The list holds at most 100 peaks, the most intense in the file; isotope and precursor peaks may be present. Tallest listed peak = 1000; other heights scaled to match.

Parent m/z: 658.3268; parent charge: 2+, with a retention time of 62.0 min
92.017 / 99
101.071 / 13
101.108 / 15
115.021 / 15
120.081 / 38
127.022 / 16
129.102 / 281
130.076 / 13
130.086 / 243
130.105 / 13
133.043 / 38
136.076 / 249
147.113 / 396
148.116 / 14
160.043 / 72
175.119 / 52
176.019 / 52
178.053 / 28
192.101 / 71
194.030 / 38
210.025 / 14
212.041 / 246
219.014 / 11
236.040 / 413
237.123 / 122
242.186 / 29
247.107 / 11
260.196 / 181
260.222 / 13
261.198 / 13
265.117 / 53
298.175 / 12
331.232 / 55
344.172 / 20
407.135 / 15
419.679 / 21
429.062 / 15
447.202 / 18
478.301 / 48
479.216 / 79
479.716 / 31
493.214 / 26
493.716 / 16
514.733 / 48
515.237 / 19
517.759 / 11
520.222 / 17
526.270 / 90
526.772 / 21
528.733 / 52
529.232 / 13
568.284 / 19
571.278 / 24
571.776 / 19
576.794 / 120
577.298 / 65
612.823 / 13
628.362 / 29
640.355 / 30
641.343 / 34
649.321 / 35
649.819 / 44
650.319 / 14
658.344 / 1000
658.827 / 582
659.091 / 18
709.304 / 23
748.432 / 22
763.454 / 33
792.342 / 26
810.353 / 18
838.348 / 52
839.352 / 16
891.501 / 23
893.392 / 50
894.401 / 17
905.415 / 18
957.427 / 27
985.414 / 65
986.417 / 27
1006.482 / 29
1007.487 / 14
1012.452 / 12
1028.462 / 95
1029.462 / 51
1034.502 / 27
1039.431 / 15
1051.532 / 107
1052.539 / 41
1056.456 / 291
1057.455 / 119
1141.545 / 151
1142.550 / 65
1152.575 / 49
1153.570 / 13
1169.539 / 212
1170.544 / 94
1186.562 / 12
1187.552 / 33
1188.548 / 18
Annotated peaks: 147.113: y1 +K; 260.196: y2 +L; 331.232: y3 +A; 478.301: y4 +F; 891.501: y7 +QRE; 1051.532: y8 +C[Carbamidomethyl]; 526.270: y8^2; 1152.575: y9 +T; 576.794: y9^2; 265.117: b2 +YT; 709.304: b5 +C[Carbamidomethyl]QR; 838.348: b6 +E; 419.679: b6^2; 985.414: b7 +F; 493.214: b7^2; 1056.456: b8 +A; 528.733: b8^2; 1169.539: b9 +L; 129.102: y1-H2O; 130.086: y1-NH3; 242.186: y2-H2O; 1034.502: y8-NH3; 517.759: y8-NH3^2; 568.284: y9-NH3^2; 247.107: b2-H2O; 407.135: b3-H2O; 1039.431: b8-NH3; 520.222: b8-NH3^2; 237.123: a2; 810.353: a6; 957.427: a7; 1028.462: a8; 1141.545: a9; 649.321: precursor-H2O^2; 649.819: precursor-NH3^2; 101.071: imm. Q; 101.108: imm. K; 120.081: imm. F; 133.043: imm. C(cam); 136.076: imm. Y; 130.105: y1-H2O isotope; 148.116: y1 isotope; 261.198: y2 isotope; 493.716: b7^2 isotope; 526.772: y8^2 isotope; 529.232: b8^2 isotope; 577.298: y9^2 isotope; 650.319: precursor-NH3^2 isotope; 839.352: b6 isotope; 986.417: b7 isotope; 1029.462: a8 isotope; 1052.539: y8 isotope; 1057.455: b8 isotope; 1142.550: a9 isotope; 1153.570: y9 isotope; 1170.544: b9 isotope
Call: YTC[Carbamidomethyl]QREFALK
Estimated confidence: near certain
Other contenders: none found
Formula: C58H90N16O17S | Bonds covered: 8 of 9 | From protein: Citrate synthase, mitochondrial (CS, O75390) | Position in protein: 357-366 | Neutral mass: 1314.639 Da | Residues the ladder does not order: Q4-R5

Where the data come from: Species in the dataset: Homo sapiens and Mus musculus. Digestion was done with trypsin. Instrument: Q Exactive.